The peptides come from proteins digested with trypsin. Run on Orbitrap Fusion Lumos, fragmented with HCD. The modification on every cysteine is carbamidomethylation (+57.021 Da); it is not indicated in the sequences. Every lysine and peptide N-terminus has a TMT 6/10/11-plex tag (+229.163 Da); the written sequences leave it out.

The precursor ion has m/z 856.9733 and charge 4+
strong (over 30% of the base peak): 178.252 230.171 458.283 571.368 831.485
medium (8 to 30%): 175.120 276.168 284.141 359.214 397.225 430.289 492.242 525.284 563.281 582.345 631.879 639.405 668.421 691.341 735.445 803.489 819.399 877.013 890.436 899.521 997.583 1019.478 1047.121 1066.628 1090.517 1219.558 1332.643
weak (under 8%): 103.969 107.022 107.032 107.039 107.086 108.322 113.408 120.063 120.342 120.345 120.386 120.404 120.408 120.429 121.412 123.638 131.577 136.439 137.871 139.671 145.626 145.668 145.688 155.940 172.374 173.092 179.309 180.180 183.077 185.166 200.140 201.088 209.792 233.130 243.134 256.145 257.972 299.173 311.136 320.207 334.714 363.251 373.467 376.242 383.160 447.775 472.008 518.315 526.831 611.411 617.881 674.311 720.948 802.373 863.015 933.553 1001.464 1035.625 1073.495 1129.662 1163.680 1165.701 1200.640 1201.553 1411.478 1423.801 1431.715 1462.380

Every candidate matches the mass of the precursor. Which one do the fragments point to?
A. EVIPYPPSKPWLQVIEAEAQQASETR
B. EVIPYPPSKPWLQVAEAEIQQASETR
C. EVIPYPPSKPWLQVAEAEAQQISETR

Answer: A
Ion types: b and y; matched: 23 for A, 19 for B and 16 for C.

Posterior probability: 0.99
Annotated peaks:
* 571.368 = b3
* 831.485 = b5
* 458.283 = b2
* 230.171 = tag ion
* 890.436 = y8
* 1090.517 = y10
* 735.445 = b9²⁺
* 359.214 = b1
* 1219.558 = y11
* 803.489 = a5
* 1019.478 = y9
* 1332.643 = y12
* 997.583 = b13²⁺
* 691.341 = y6
* 563.281 = y5
* 276.168 = y2
* 819.399 = y7
* 639.405 = int(PPSK)
* 899.521 = int(PYPPSK)
* 284.141 = int(PW)
* 430.289 = a2
* 175.120 = y1
* 397.225 = int(PWL)
* 1047.121 = b14²⁺
* 525.284 = int(PWLQ)
* 668.421 = b4
* 877.013 = b11²⁺
* 492.242 = y4
* 933.553 = b12²⁺
* 674.311 = y6-NH3
* 802.373 = y7-NH3
* 1201.553 = y11-H2O
* 1200.640 = y19²⁺
* 1001.464 = y9-H2O
* 1431.715 = y13
* 201.088 = int(EA)
* 256.145 = int(PW-CO)
* 1073.495 = y10-NH3
* 183.077 = int(EA-H2O)
* 243.134 = int(IE)
* 173.092 = int(EA-CO)